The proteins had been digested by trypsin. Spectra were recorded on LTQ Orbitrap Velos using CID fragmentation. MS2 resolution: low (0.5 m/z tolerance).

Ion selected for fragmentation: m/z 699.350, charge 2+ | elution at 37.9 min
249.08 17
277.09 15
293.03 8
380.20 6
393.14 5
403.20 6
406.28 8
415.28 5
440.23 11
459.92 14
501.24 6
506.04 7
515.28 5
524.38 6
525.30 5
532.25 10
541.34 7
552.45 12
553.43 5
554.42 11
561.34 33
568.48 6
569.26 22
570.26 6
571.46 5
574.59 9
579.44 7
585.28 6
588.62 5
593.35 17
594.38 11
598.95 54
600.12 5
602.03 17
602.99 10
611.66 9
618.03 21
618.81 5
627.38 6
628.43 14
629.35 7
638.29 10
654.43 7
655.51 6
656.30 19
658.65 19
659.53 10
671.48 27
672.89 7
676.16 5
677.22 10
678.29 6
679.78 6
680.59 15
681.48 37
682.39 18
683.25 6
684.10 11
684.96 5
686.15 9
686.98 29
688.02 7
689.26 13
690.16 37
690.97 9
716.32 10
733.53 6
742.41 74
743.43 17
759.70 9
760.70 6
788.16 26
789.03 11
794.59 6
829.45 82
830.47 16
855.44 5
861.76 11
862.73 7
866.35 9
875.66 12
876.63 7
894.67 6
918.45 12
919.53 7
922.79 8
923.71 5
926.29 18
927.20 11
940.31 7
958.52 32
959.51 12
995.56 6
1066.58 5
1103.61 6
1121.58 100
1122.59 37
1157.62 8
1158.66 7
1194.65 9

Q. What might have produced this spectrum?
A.
  YIYESPIEAQGK | 99%

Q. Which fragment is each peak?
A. 403.20 y4, 532.25 y5, 742.41 y7, 829.45 y8, 415.28 y8++, 958.52 y9, 1121.58 y10, 561.34 y10++, 618.03 y11++, 277.09 b2, 440.23 b3, 569.26 b4, 656.30 b5, 866.35 b7, 995.56 b8, 1066.58 b9, 1194.65 b10, 515.28 y5-NH3, 627.38 y6-H2O, 1103.61 y10-H2O, 638.29 b5-H2O, 249.08 a2, 541.34 a4, 690.16 precursor-H2O++, 570.26 b4 isotope, 743.43 y7 isotope, 830.47 y8 isotope, 959.51 y9 isotope, 1122.59 y10 isotope

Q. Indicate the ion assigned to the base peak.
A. The ion y10 gives the peak at m/z 1121.58; it corresponds to the last 10 residues (YESPIEAQGK), charge 1+.

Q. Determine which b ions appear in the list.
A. b2, b3, b4, b5, b7, b8, b9 and b10.

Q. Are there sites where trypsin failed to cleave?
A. Missed cleavages: none.

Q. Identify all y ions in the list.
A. y4, y5, y7, y8, y9, y10 and y11.